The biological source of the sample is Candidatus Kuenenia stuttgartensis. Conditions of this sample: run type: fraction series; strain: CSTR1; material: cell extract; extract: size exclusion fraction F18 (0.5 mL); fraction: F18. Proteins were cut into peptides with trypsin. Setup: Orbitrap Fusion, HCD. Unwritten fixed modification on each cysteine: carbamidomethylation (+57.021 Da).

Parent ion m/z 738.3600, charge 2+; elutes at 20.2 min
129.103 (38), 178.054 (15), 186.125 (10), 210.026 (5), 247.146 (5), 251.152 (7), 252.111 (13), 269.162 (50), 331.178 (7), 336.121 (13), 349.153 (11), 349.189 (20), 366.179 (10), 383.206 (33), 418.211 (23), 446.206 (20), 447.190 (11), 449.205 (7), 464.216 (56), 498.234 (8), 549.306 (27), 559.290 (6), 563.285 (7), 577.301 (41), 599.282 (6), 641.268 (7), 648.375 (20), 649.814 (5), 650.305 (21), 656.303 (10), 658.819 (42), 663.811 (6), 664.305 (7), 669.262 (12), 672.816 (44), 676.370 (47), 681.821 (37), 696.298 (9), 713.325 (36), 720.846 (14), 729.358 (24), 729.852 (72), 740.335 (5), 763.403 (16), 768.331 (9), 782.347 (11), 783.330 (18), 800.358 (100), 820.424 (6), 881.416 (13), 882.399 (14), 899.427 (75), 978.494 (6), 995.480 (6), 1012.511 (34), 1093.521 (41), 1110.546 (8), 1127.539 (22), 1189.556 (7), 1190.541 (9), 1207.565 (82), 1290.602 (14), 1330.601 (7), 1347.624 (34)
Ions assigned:
y8: 800.36
b12: 1207.57
y9: 899.43
prec-NH3²⁺: 729.85
b4: 464.22
y2: 269.16
b6: 676.37
b13²⁺: 672.82
b11: 1093.52
b5: 577.30
y7: 713.33
y13: 1347.62
y10: 1012.51
y3: 383.21
a5: 549.31
prec-H2O²⁺: 729.36
y11: 1127.54
a6: 648.38
b3: 349.19
b4-H2O: 446.21
y8-NH3: 783.33
b7: 763.40
y9-NH3: 882.40
y12: 1290.60
internal NH: 252.11
y9-H2O: 881.42
internal GYD: 336.12
y8-H2O: 782.35
b4-NH3: 447.19
y6: 656.30
b2: 186.13
y3-NH3: 366.18
y7-NH3: 696.30
b12-NH3: 1190.54
y4: 498.23
y2-H2O: 251.15
internal GYDI: 449.21
b12-H2O: 1189.56
y13-NH3: 1330.60
b3-H2O: 331.18
b13-NH3²⁺: 664.31
y5: 599.28
b5-H2O: 559.29
y10-NH3: 995.48
b13-H2O²⁺: 663.81
b8: 820.42
b10: 978.49
Best match: KGYDIVSGGTDNHL
Match probability: 0.99
Mods: none
Formula: C63H98N18O23
Mass error: +0.2 ppm
Explained intensity: 81%
Cleavages seen: 13 of 13
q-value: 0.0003
From protein: Serine hydroxymethyltransferase (glyA, A0A2C9CE24)
Species: Kuenenia stuttgartiensis
Measured neutral mass: 1474.705 Da
Specificity: one end was not made by the enzyme